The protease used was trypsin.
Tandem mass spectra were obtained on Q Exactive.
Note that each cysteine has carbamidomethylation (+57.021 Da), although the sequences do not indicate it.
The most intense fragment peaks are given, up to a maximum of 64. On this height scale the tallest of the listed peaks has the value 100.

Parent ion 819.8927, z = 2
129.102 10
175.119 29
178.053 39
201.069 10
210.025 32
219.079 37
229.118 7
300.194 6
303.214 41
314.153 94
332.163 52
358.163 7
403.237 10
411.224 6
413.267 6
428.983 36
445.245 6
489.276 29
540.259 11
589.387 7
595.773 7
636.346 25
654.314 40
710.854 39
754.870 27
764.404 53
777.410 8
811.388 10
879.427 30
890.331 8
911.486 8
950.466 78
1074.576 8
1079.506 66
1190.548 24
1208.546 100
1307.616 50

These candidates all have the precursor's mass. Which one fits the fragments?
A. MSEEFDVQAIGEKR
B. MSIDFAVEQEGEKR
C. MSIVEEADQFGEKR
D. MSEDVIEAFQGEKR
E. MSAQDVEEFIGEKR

Candidate C.

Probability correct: 99%
Assignments:
1208.546 → y10
314.153 → b3-H2O
950.466 → y8
1079.506 → y9
764.404 → y6
332.163 → b3
1307.616 → y11
303.214 → y2
654.314 → y11++
710.854 → y12++
219.079 → b2
879.427 → y7
489.276 → y4
175.119 → y1
636.346 → y5
1190.548 → y10-H2O
540.259 → y9++
201.069 → b2-H2O
229.118 → int. VE
595.773 → y10-H2O++
300.194 → int. SIV